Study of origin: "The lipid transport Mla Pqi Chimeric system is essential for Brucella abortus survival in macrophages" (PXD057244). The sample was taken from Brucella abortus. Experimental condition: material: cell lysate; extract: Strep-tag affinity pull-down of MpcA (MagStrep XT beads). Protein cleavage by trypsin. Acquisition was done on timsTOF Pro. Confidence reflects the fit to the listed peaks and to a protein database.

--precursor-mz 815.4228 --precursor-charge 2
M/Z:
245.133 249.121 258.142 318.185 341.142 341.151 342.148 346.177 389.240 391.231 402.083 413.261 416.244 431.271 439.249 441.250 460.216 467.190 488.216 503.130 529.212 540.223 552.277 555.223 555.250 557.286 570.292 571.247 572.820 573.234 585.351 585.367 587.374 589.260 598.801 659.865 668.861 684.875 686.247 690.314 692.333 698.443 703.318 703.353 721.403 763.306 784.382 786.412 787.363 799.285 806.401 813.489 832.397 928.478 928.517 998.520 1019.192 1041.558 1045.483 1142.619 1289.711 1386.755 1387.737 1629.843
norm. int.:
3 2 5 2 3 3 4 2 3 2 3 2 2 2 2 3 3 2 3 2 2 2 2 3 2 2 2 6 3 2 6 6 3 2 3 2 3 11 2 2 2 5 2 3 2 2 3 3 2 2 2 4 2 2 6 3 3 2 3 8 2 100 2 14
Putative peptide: NEPFTLDDLPVIEK (0.99)
Elemental formula: C74H116N16O25
Theoretical neutral mass: 1628.8298 Da
Precursor error: +0.8 ppm
Intensity explained: 62%
Backbone bonds with an ion: 8 of 13
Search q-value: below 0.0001
From protein: Threonine--tRNA ligase (thrS, Q57D65)
Location: 112-125
Measured neutral mass: 1628.831 Da
Order taken from the database: N1-E2, P10-V11, I12-K14
Fragment annotation: 389.240: y_3; 585.367: y_5; 698.443: y_6; 928.517: y_8; 1142.619: y_10; 1289.711: y_11; 1386.755: y_12; 341.142: b_3; 488.216: b_4; 589.260: b_5; 1045.483: b_9; 258.142: y_2-H2O; 684.875: y_12-H2O 2+; 571.247: b_5-H2O; 460.216: a_4; 806.401: precursor-H2O 2+; 1629.843: precursor; 346.177: internal-PFT